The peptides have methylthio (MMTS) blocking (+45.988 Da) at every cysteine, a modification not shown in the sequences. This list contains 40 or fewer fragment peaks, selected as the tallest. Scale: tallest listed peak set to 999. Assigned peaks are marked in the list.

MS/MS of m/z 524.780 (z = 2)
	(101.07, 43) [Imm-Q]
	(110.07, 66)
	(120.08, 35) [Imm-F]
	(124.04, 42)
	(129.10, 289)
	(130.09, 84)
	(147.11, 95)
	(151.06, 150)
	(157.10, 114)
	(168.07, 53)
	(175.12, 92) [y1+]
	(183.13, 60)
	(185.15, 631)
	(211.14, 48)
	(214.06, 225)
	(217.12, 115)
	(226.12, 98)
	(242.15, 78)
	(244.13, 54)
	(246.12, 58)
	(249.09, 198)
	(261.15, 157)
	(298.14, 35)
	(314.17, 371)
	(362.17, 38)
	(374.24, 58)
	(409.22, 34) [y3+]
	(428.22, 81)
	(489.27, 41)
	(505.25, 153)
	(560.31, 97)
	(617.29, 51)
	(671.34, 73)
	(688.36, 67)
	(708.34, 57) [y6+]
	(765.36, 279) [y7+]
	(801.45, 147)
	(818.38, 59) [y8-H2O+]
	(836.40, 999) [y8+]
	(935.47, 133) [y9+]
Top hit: IVAGGNQFSR
ID confidence: secure
PTMs: none
Bond coverage: 6 of 9
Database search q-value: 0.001
Probable second peptide in the scan: TM[Oxidation]LQADINK (2+), giving y1+ at 147.11; b2+ at 249.09; y2+ at 261.15; b3+ at 362.17; y3+ at 374.24; y4+ at 489.27; y5+ at 560.31; y6+ at 688.36; y7+ at 801.45

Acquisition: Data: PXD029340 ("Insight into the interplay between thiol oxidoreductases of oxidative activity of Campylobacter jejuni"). The sample is from Campylobacter jejuni subsp. jejuni 81116. Sample conditions: strain: 81116; genome: CP000814; material: cells; extract: periplasmic proteins (osmotic shock, TCA precipitation); medium: BHI with 5% fetal bovine serum; time: 16-18 h; setting: microaerobic, 37 °C. Peptides were generated by digestion with trypsin. Mass spectrometer: Q Exactive.